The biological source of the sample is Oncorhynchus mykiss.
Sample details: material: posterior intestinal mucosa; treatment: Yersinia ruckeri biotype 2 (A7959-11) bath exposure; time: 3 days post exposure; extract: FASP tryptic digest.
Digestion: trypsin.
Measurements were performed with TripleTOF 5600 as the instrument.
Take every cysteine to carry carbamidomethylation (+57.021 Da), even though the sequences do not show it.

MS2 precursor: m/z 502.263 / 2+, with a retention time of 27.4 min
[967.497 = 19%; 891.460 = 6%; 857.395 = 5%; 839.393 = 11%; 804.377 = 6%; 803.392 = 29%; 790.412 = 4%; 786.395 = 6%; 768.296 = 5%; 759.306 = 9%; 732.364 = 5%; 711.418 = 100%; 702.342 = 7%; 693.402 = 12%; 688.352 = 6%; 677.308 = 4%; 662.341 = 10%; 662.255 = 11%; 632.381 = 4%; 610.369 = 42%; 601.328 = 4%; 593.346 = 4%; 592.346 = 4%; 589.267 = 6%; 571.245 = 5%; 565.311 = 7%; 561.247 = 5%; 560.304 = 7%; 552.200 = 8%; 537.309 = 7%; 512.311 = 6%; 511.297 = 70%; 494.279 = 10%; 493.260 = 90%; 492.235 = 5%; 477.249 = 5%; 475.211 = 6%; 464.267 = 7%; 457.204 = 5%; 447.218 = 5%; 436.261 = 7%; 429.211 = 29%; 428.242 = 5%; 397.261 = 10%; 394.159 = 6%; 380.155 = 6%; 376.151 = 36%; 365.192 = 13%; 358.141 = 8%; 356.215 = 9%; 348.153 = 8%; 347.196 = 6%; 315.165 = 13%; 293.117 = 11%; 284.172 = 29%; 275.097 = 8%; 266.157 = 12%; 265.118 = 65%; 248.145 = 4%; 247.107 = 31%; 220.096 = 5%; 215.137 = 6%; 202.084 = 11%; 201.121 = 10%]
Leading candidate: EYTVNIHK
Assignment confidence: 0.99
Chemical formula: C45H70N12O14; Monoisotopic mass: 1002.5134 Da; Share of listed intensity explained: 63%; Observed mass: 1002.511 Da; Order not fixed by the main ion series: E1-Y2
Identified fragments: a2 = 265.118, y2 = 284.172, b2 = 293.117, TVN internal = 315.165, y6^2 = 356.215, NIH internal = 365.192, b3-H2O = 376.151, b3 = 394.159, y3 = 397.261, b7^2 = 429.211, b4-H2O = 475.211, precursor-H2O^2 = 493.260, y4-NH3 = 494.279, y4 = 511.297, b5-H2O = 589.267, y5-NH3 = 593.346, y5 = 610.369, y6-H2O = 693.402, b6-H2O = 702.342, y6 = 711.418, b7-H2O = 839.393